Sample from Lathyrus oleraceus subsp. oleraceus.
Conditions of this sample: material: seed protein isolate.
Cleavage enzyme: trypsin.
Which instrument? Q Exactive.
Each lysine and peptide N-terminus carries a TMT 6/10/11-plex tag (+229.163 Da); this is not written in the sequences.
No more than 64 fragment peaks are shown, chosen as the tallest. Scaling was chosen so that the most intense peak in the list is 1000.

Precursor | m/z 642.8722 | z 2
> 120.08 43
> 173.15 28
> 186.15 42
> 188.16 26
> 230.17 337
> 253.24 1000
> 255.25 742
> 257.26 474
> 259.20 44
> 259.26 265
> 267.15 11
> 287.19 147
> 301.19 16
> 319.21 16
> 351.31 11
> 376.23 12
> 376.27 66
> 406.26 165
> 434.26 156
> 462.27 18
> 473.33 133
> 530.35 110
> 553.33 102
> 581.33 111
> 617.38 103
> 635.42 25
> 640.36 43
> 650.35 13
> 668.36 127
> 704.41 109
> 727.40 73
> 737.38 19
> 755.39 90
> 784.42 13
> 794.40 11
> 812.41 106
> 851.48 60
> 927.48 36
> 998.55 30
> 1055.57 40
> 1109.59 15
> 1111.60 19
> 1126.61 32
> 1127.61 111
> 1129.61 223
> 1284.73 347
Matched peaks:
- 376.27: y1 +K
- 473.33: y2 +P
- 530.35: y3 +G
- 617.38: y4 +S
- 704.41: y5 +S
- 851.48: y6 +F
- 998.55: y7 +F
- 287.19: b1 +G
- 434.26: b2 +F
- 581.33: b3 +F
- 668.36: b4 +S
- 755.39: b5 +S
- 812.41: b6 +G
- 650.35: b4-H2O
- 737.38: b5-H2O
- 794.40: b6-H2O
- 259.20: a1
- 406.26: a2
- 553.33: a3
- 640.36: a4
- 727.40: a5
- 784.42: a6
- 1284.73: precursor
- 120.08: Imm-F
- 230.17: intact tag
First choice: GFFSSGPK (confidence 99%)
PTMs: only the fixed ones | Theoretical neutral mass: 1283.7280 Da | Precursor mass error: +1.5 ppm | Intensity explained: 45% | Cleavages seen: 7 of 7